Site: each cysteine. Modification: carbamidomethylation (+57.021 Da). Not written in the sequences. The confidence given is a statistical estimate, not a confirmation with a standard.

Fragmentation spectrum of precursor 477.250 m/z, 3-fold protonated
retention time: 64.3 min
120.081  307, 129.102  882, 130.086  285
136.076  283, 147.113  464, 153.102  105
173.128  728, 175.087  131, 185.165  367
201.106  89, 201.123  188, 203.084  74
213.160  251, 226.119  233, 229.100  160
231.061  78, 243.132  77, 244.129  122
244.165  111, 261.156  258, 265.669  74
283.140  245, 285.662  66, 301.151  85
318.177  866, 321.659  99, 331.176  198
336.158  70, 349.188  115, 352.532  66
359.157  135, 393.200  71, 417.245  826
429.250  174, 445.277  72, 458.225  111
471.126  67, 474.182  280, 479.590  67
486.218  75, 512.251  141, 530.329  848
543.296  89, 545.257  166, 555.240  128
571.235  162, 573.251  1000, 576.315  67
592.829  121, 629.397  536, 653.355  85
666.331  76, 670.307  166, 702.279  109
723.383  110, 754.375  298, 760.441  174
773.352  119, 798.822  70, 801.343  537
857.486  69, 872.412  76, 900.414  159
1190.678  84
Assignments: [(147.113, "y1 +K"), (261.156, "y2 +N"), (318.177, "y3 +G"), (417.245, "y4 +V"), (530.329, "y5 +L"), (265.669, "y5^2"), (629.397, "y6 +V"), (760.441, "y7 +M"), (857.486, "y8 +P"), (429.250, "y8^2"), (244.129, "b2 +DK"), (359.157, "b3 +D"), (474.182, "b4 +D"), (573.251, "b5 +V"), (670.307, "b6 +P"), (801.343, "b7 +M"), (900.414, "b8 +V"), (129.102, "y1-18"), (130.086, "y1-17"), (301.151, "y3-17"), (226.119, "b2-18"), (555.240, "b5-18"), (545.257, "a5"), (773.352, "a7"), (872.412, "a8"), (185.165, "int VL-28"), (201.106, "int PM-28"), (213.160, "int VL"), (229.100, "int PM"), (231.061, "int DD"), (458.225, "int KDDV")]
Hits:
- DKDDVPMVLVGNK, 0.99
Mods: none
Cleavages seen: 11 of 12
Protein match: small monomeric GTPase (LOC113497012, A0A7E5VVU4)
Neutral mass: 1428.728 Da
Residues the ladder does not order: D1-K2

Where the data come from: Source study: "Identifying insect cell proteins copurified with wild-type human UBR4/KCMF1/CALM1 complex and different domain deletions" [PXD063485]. The material is from Trichoplusia ni. Sample conditions: strain: High Five cells; material: purified recombinant human UBR4/KCMF1/CALM1 complex with copurified insect proteins; extract: HisTrap affinity and size-exclusion purification. The digestion used trypsin. Mass spectrometer: Orbitrap Exploris 480. Fragmentation method: HCD.